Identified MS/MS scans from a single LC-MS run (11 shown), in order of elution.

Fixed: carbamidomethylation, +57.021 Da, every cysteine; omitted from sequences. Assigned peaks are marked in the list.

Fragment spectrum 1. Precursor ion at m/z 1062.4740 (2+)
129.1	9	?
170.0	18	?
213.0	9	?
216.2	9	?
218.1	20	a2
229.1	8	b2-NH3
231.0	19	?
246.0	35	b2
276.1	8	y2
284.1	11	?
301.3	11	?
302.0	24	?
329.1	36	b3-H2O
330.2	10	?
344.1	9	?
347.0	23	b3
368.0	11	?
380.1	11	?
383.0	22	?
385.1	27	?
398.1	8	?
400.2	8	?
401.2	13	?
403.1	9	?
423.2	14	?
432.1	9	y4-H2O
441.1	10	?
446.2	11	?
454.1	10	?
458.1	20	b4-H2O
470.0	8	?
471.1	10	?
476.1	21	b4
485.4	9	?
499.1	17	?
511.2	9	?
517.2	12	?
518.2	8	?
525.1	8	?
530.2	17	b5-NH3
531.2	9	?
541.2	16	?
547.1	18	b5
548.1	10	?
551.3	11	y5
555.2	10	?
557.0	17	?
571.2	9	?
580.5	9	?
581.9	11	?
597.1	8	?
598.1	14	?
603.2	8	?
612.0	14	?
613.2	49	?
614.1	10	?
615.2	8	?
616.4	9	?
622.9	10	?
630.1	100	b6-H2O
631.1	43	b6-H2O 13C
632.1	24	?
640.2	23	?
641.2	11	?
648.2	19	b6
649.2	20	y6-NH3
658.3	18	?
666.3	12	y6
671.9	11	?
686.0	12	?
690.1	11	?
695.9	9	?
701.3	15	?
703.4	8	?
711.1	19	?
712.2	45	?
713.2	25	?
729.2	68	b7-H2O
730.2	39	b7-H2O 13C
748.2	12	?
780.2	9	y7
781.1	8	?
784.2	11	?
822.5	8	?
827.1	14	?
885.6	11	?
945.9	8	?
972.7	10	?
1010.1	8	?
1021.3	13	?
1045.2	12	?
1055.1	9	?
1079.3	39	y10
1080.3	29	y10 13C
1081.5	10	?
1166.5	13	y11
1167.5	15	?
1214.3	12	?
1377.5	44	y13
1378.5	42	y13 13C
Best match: NMTEATVPNSPTTNDTSSEK 99%
Mass error: +0.5 ppm
Cleavages seen: 12 of 19
Protein's organism: Drosophila melanogaster
Residues the ladder does not order: N1-M2, P8-N9, P11-T13, T16-S18, E19-K20

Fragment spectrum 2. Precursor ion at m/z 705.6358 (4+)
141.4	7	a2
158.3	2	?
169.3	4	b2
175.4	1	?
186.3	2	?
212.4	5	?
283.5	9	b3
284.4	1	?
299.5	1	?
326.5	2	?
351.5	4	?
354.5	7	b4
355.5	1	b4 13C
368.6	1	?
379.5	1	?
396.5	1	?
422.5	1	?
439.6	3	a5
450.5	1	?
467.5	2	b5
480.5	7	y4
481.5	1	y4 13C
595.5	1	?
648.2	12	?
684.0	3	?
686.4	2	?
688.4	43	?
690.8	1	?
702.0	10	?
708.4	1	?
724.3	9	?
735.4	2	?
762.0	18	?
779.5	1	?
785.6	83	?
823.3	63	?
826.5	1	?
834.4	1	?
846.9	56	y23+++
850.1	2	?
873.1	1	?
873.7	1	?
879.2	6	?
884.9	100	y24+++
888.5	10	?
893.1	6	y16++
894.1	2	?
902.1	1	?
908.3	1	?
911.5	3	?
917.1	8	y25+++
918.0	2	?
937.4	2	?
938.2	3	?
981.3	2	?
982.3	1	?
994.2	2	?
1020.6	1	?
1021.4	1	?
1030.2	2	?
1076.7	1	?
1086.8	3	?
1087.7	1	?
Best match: APNAIALLDRPVVTRPEAQVIDMSSR 90%
Mass error: +0.6 ppm
Cleavages seen: 7 of 25
Protein's organism: Drosophila melanogaster
Residues the ladder does not order: A6-R10, P11-D22, M23-R26

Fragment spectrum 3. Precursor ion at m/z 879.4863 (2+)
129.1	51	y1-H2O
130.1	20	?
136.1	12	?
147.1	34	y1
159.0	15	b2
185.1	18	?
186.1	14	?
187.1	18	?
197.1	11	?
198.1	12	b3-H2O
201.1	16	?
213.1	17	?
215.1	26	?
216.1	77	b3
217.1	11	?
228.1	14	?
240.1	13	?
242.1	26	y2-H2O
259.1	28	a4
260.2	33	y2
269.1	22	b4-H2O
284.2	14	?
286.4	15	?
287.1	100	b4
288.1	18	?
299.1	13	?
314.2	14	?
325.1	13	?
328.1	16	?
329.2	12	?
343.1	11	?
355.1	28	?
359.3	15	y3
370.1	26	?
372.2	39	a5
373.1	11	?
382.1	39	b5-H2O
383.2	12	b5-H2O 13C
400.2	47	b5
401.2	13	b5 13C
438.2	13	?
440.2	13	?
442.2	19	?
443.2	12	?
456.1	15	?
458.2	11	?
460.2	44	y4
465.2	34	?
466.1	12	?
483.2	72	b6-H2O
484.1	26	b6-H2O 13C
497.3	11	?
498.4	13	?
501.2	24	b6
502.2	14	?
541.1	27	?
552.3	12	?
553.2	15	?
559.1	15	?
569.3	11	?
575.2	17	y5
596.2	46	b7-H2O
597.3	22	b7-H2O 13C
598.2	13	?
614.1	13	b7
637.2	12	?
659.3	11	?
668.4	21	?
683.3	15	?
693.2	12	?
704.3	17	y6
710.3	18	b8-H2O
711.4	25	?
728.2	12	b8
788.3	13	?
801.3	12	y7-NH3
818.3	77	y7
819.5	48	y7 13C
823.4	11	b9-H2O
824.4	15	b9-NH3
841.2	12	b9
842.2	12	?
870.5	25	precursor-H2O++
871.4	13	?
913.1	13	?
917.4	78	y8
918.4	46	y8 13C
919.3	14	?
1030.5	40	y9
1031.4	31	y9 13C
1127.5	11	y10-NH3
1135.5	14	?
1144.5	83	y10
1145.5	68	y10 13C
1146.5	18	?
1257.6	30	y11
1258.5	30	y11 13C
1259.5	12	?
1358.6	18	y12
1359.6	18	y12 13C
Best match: TGGALTLNLVNEDTVIK 99%
Mass error: +0.6 ppm
Cleavages seen: 15 of 16
Protein's organism: Drosophila melanogaster
Residues the ladder does not order: T1-G2

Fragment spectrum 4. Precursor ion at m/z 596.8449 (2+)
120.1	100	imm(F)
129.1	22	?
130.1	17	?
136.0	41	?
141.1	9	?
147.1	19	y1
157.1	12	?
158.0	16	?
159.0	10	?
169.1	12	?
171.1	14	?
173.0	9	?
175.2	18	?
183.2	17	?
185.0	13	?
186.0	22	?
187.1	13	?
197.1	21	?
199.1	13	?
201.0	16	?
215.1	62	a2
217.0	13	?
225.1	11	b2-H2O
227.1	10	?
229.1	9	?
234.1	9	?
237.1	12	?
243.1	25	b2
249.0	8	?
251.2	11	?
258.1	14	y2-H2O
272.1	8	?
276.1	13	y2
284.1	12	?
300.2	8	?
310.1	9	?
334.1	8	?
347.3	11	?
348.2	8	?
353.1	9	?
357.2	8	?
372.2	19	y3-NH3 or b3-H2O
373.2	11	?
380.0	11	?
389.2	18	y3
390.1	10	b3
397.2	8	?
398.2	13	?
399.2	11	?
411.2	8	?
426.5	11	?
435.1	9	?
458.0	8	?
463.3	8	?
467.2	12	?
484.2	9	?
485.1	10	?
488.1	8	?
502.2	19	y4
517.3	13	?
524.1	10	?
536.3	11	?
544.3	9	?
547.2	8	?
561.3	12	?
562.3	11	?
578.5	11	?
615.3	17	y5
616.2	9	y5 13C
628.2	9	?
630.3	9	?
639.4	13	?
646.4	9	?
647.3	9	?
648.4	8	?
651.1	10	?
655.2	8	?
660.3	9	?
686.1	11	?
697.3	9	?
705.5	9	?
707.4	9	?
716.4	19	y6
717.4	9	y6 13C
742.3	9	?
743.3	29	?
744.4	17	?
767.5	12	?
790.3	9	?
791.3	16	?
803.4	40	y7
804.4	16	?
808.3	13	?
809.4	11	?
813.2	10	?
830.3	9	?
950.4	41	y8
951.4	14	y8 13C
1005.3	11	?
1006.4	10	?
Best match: ELFSTILLEK 99%
Mass error: +0.1 ppm
Cleavages seen: 8 of 9
Protein's organism: Drosophila melanogaster
Residues the ladder does not order: E1-L2

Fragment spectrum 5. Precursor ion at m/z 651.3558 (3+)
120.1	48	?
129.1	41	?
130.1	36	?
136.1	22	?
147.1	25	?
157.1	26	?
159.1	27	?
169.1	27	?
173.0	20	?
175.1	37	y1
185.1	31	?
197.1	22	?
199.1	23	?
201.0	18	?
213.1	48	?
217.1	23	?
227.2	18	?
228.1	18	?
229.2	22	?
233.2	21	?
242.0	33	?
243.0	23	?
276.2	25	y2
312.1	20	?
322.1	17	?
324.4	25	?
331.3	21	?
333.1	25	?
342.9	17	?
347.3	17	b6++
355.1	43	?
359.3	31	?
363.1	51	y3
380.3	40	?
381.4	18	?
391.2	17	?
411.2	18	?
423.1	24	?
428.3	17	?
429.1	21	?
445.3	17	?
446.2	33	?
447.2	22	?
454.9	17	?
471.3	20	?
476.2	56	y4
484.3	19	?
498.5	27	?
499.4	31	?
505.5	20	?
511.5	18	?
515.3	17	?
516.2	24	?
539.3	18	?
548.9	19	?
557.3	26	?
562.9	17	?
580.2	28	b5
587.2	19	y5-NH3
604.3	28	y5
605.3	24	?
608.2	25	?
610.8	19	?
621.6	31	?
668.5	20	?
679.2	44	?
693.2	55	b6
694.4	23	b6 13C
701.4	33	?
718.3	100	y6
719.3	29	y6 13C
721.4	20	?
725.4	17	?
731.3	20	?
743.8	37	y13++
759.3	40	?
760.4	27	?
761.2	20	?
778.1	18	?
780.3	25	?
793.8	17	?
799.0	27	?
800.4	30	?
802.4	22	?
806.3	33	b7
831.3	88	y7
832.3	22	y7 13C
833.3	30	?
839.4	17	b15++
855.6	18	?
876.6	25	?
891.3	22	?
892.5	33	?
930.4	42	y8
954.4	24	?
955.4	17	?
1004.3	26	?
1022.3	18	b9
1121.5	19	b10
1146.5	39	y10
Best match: LNHTNLISEVLNQLSTR 99%
Mass error: -1.6 ppm
Cleavages seen: 12 of 16
Residues the ladder does not order: L1-T4, S8-E9

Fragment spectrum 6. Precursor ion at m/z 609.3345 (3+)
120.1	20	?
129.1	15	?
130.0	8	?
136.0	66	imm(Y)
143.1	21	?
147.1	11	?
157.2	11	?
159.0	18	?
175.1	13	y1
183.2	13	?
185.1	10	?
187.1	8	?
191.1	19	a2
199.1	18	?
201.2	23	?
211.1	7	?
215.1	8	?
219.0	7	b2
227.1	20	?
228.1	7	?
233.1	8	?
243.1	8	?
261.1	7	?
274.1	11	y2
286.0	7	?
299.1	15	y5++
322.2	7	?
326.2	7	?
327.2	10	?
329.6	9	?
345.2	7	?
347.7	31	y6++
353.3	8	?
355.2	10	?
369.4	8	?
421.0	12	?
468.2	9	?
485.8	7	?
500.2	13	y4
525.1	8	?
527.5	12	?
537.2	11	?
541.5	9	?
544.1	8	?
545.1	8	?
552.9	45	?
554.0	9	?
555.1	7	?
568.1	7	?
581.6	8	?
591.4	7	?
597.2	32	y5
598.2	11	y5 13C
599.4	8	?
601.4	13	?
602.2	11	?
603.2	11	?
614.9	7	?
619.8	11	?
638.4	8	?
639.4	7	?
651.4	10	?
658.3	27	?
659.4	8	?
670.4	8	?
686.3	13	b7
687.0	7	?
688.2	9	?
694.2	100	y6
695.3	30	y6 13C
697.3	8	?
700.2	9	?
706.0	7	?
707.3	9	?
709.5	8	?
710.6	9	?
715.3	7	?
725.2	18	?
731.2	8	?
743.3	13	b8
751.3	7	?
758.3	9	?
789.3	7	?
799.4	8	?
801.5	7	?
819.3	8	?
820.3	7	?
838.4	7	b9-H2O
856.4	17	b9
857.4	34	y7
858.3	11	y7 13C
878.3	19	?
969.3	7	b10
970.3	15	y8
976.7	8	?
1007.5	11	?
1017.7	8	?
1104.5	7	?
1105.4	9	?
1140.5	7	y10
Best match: SMSGPIIGIIYPPPEVR 99%
Mass error: +0.5 ppm
Cleavages seen: 10 of 16
Protein's organism: Drosophila melanogaster
Residues the ladder does not order: S1-M2, S3-I7, P14-E15

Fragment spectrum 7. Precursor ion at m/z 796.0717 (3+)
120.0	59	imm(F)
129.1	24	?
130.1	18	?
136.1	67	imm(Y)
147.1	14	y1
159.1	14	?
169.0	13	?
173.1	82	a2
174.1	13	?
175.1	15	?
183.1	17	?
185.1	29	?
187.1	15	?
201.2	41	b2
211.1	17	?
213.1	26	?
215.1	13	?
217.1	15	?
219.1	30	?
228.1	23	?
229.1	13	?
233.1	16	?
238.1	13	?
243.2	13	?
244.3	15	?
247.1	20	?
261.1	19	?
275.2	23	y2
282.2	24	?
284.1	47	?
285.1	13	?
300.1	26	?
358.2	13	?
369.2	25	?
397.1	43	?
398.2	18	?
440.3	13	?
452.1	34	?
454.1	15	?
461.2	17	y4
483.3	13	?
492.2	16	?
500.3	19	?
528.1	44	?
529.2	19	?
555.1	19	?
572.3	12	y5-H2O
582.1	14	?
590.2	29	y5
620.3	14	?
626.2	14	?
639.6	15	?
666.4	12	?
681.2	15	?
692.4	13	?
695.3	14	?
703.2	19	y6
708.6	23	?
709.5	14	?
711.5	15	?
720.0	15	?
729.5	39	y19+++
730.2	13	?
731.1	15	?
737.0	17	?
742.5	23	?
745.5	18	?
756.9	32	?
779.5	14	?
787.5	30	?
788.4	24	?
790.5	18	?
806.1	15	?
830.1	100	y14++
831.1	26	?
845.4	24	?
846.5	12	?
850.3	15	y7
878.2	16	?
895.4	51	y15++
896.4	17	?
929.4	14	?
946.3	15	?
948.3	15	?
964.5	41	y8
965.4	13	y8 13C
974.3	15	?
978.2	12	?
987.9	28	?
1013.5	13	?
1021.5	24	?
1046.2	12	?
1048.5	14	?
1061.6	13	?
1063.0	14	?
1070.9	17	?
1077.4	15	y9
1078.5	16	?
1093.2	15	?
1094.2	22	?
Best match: SLPDALMPASYYINFIEADKK 99%
Mass error: +0.3 ppm
Cleavages seen: 11 of 20
Residues the ladder does not order: S1-L2, P3-L6, P8-Y12, A18-D19

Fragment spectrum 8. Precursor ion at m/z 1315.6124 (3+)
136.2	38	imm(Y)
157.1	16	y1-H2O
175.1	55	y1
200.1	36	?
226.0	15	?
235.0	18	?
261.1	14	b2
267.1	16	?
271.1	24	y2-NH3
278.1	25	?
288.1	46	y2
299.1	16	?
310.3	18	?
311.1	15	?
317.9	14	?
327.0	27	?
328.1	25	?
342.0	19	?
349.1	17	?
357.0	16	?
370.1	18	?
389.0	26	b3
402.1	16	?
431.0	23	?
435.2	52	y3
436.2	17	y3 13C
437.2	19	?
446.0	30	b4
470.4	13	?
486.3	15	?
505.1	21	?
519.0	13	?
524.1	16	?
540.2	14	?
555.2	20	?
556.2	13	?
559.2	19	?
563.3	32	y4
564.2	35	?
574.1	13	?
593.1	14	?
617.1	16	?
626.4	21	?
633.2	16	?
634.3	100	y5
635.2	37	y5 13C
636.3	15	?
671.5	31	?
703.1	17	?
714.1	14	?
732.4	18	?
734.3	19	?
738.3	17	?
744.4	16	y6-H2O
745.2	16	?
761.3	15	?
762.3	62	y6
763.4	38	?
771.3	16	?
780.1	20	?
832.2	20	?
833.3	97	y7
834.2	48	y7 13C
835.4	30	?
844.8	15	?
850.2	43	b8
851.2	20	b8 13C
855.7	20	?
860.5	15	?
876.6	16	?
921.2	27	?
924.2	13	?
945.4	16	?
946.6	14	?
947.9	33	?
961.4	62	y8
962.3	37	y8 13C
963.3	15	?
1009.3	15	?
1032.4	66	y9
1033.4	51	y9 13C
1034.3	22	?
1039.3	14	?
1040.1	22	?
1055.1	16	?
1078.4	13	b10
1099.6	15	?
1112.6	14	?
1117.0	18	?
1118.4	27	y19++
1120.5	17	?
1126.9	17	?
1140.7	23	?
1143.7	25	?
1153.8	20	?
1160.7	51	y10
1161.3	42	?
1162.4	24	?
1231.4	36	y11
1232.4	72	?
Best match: FLQGPYGSPMFNQNQMYNYYAAQAQAQAQAQFLR 99%
Mass error: -1.1 ppm
Cleavages seen: 17 of 33
Protein's organism: Drosophila melanogaster
Residues the ladder does not order: F1-L2, P5-S8, P9-M10, F11-Q15, M16-Q23

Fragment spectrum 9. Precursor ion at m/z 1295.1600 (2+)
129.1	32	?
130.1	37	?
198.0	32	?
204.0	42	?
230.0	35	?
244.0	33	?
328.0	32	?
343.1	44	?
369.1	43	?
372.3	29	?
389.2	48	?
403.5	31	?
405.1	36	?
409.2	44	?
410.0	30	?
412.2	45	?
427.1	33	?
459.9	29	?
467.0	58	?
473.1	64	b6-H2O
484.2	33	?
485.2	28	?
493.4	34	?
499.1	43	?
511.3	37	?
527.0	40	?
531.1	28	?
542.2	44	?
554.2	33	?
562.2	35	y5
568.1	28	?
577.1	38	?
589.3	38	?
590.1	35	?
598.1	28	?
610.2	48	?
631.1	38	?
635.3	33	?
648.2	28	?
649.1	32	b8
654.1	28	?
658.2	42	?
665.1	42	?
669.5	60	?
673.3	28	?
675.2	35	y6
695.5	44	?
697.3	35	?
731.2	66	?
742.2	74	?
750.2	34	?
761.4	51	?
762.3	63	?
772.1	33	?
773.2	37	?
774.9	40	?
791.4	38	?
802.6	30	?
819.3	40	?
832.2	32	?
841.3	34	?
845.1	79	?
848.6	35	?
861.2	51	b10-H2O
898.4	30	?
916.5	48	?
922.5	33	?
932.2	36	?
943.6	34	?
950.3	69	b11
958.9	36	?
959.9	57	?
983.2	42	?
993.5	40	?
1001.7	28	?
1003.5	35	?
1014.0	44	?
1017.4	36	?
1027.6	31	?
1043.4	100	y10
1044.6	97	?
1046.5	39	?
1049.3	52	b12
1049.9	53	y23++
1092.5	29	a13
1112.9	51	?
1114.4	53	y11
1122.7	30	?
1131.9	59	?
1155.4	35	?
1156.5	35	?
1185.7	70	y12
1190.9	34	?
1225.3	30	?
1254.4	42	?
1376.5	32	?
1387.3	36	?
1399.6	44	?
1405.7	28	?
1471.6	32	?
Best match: ASTGSSSAMVAVAAAAAAAPSAILQDATK 90%
Mass error: -2.4 ppm
Cleavages seen: 9 of 28
Protein's organism: Drosophila melanogaster
Residues the ladder does not order: A1-S6, S7-A8, M9-A11, P20-I23, Q25-K29

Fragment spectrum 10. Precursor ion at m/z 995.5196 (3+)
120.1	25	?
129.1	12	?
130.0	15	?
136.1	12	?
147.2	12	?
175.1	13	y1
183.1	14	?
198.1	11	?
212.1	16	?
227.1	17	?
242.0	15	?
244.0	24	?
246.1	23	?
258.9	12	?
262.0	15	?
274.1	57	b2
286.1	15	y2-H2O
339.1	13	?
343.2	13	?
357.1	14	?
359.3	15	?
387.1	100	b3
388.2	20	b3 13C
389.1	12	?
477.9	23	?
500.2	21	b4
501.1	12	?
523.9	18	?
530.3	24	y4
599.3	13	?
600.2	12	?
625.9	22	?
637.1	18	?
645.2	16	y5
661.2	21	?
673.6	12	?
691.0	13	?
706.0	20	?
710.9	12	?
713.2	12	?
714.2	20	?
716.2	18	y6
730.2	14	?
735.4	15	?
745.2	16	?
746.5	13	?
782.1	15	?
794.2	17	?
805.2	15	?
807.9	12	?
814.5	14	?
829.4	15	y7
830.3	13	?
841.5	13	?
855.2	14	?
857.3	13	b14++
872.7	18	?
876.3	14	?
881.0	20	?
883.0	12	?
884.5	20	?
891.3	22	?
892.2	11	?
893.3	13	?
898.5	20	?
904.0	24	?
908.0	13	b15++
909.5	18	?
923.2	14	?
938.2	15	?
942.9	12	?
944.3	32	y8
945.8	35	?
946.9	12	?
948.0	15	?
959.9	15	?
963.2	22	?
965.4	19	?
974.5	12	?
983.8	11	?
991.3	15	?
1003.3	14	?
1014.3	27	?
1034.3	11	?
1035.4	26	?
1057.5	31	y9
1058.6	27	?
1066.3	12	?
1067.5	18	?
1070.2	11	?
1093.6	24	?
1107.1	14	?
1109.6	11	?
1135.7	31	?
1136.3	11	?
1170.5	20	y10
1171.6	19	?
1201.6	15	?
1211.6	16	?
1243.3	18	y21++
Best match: CLLLPQQM[Oxidation]KDENVQTIIDLADILER 99%
Mass error: +0.4 ppm
Cleavages seen: 12 of 24
Protein's organism: Drosophila melanogaster
Residues the ladder does not order: C1-L2, P5-Q14, I22-E24

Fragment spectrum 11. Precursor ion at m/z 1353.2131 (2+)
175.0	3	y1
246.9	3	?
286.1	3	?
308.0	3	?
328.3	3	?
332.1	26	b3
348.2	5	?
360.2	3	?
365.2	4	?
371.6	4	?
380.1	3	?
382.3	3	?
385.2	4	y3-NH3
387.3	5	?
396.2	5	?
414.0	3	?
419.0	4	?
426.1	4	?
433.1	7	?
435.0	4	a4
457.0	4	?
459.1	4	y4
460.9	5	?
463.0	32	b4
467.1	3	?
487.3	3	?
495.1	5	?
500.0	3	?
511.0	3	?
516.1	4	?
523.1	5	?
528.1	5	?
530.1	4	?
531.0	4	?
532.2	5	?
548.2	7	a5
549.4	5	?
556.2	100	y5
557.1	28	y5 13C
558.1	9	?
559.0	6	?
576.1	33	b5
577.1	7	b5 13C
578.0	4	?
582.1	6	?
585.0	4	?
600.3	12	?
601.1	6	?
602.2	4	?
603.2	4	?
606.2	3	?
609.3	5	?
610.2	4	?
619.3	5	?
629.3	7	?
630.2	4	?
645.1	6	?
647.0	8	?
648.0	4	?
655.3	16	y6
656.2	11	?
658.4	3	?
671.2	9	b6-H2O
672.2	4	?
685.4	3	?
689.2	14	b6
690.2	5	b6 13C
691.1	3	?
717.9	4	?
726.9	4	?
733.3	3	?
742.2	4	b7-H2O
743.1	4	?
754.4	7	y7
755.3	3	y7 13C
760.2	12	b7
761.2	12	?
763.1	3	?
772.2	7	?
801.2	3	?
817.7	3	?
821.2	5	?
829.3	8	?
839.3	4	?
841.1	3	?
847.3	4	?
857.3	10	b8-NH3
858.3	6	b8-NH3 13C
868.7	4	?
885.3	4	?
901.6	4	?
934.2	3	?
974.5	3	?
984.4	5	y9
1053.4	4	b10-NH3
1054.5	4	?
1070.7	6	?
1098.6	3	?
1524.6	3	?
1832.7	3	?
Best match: DTDMILANPVLPNDVLTEVVPGNIR 99%
Mass error: +0.4 ppm
Cleavages seen: 11 of 24
Residues the ladder does not order: D1-D3, N8-L16, T17-E18, G22-I24

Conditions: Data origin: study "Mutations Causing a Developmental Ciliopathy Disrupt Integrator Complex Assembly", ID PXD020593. Species in the dataset: Drosophila melanogaster and Homo sapiens. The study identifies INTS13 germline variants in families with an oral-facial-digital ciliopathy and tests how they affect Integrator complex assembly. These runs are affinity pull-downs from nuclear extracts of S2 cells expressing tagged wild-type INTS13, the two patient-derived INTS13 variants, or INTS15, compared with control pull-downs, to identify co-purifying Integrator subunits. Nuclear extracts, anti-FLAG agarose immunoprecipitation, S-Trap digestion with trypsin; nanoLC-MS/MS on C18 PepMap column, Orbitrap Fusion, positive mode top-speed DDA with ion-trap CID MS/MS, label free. Digestion protease: trypsin. MS instrument: Orbitrap Fusion. Fragments were measured at unit resolution, so match them within 0.5 m/z.